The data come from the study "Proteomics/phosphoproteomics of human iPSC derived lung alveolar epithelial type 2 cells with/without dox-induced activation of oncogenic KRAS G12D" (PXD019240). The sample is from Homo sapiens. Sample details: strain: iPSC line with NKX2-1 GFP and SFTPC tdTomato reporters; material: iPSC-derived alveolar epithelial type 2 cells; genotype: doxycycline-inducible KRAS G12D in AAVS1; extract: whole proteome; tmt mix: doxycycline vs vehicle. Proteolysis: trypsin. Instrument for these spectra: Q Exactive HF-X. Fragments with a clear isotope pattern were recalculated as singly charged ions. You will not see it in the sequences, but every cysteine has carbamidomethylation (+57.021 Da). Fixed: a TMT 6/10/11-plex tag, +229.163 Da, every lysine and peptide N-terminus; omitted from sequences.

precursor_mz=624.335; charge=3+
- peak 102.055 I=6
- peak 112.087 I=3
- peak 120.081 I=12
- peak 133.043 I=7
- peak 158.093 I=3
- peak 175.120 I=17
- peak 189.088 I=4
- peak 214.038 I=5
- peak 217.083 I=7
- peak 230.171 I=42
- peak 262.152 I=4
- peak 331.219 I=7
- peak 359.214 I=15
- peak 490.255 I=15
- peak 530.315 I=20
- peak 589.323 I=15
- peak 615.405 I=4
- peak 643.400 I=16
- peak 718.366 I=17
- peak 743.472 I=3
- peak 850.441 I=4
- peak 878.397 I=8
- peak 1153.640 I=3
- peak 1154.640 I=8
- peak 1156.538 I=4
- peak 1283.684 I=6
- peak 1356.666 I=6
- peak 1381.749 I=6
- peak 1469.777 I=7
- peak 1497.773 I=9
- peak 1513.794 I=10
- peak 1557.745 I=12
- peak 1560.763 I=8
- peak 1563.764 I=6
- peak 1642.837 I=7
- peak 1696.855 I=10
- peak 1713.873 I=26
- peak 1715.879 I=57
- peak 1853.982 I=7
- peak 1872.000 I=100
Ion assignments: immonium E 102.055, immonium R-NH3 112.087, immonium F 120.081, immonium C(cam) 133.043, y1-NH3 158.093, y1 175.120, tag ion 230.171, y2 262.152, a1 331.219, b1 359.214, b2 490.255, b3 589.323, b4 718.366, b5 878.397, y7 1153.640, y9 1381.749
Top hit: EMVECFNKISR
Confidence: confident
Modifications: only the fixed ones
Chemical formula: C75[13C]8H137N19[15N]2O23S2
Monoisotopic mass: 1869.9847 Da
Intensity explained: 34%
Bond coverage: 7 of 10
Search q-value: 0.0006
Organism: Homo sapiens
Precursor neutral mass: 1869.983 Da